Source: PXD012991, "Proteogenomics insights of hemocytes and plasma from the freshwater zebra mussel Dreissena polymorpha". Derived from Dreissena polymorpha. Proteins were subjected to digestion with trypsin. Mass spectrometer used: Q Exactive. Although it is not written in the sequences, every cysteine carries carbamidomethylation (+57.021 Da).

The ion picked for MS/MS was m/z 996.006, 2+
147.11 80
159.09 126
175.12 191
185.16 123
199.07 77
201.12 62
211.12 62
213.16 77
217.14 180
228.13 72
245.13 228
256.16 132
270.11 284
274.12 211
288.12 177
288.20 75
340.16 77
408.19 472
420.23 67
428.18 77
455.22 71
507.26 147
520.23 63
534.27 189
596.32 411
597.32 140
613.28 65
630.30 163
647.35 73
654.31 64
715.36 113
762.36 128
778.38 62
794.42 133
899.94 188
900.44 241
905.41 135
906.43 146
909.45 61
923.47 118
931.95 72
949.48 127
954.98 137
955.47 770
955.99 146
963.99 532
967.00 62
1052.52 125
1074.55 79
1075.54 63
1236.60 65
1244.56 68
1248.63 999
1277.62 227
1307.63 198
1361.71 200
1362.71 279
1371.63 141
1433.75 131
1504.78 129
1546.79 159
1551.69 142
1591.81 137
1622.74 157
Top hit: ICK(+43.01)GQLPVEEFINCLK - 0.90
PTMs: carbamylation on K3; Monoisotopic mass: 1990.0016 Da; Share of listed intensity explained: 29%; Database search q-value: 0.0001; From protein: Glycerol-3-phosphate dehydrogenase [NAD(+)] (DPMN_078479, A0A9D4BQ97); Organism: Dreissena polymorpha; Measured neutral mass: 1989.997 Da; Residues the ladder does not order: I1-C2, G4-Q5, P7-V8, C14-L15
Annotated peaks: [(147.11, "y1"), (274.12, "b2"), (420.23, "y3"), (534.27, "y4"), (613.28, "b5-NH3"), (630.30, "b5"), (647.35, "y5"), (715.36, "int(PVEEFI)"), (794.42, "y6"), (906.43, "y7-NH3"), (923.47, "y7"), (1052.52, "y8"), (1248.63, "y10"), (1361.71, "y11"), (1362.71, "y11 M+1"), (1546.79, "y13")]